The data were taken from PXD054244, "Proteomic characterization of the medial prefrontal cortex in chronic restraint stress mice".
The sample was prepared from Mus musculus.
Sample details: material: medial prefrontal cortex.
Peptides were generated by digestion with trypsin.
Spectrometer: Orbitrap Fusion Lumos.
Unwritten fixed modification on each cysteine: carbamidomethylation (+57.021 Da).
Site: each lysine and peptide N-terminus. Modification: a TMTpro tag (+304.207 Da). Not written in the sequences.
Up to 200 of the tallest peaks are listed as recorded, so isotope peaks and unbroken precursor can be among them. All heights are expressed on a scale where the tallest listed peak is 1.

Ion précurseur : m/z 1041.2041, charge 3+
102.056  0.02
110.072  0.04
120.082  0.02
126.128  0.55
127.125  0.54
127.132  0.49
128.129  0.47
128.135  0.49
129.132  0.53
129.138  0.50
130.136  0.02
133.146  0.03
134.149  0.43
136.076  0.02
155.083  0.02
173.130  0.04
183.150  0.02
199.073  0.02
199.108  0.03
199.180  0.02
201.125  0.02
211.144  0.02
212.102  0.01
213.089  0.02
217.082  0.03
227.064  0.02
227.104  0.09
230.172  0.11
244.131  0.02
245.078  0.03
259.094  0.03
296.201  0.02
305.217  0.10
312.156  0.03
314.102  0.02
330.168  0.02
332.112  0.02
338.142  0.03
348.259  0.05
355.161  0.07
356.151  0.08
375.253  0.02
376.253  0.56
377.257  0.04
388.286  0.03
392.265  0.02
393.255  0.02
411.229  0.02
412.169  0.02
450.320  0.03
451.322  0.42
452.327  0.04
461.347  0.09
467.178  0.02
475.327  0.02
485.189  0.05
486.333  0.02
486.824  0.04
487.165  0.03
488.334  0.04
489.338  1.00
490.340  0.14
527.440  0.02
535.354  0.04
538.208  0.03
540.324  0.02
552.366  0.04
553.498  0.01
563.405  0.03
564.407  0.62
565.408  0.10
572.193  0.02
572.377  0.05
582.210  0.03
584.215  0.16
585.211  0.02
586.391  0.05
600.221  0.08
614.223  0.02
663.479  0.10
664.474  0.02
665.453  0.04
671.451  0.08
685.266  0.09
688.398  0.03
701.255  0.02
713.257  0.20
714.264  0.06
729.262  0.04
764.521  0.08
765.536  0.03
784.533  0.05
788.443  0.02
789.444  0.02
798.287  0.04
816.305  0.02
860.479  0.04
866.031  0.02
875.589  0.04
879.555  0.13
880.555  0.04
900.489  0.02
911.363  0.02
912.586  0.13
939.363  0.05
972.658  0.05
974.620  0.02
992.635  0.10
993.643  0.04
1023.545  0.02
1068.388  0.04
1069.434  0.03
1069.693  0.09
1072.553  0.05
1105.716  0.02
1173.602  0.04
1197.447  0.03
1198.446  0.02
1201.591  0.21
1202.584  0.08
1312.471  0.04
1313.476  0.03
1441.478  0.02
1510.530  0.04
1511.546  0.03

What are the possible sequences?
AIPPGCGDEPEEEDESILDTVIK (prob. 0.99)

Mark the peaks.
mz,ion
102.06,Imm-E
126.13,tag reporter
127.13,tag reporter
127.13,tag reporter
128.13,tag reporter
128.14,tag reporter
129.13,tag reporter
129.14,tag reporter
130.14,tag reporter
133.15,tag reporter
134.15,tag reporter
155.08,int(PG)
173.13,int(SI-CO)
183.15,int(IP-CO)
199.07,int(ES-H2O)
199.11,int(EP-CO)
201.13,int(SI)
211.14,int(IP)
217.08,int(ES)
227.10,int(EP)
245.08,int(DE)
259.09,int(EE)
305.22,cleaved tag
312.16,int(ESI-H2O)
314.10,int(DES-H2O)
330.17,int(ESI)
332.11,int(DES)
348.26,a1
376.25,b1
377.26,b1 iso1
412.17,int(PPGC)
451.32,y1
452.33,y1 iso1
461.35,a2
485.19,int(EPEE)
487.17,int(PGCGD)
489.34,b2
490.34,b2 iso1
564.41,y2
565.41,y2 iso1
584.22,int(PPGCGD)
586.39,b3
600.22,int(PEEED)
663.48,y3
729.26,int(PEEEDE)
764.52,y4
879.56,y5
880.56,y5 iso1
974.62,y6-H2O
992.64,y6
993.64,y6 iso1
1072.55,b8
1105.72,y7
1173.60,a9
1201.59,b9
1202.58,b9 iso1

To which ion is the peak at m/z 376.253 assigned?
The peak at m/z 376.253 is the ion b1, which here means the first residue (A), charge 1+.

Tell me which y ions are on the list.
y1, y2, y3, y4, y5, y6 and y7.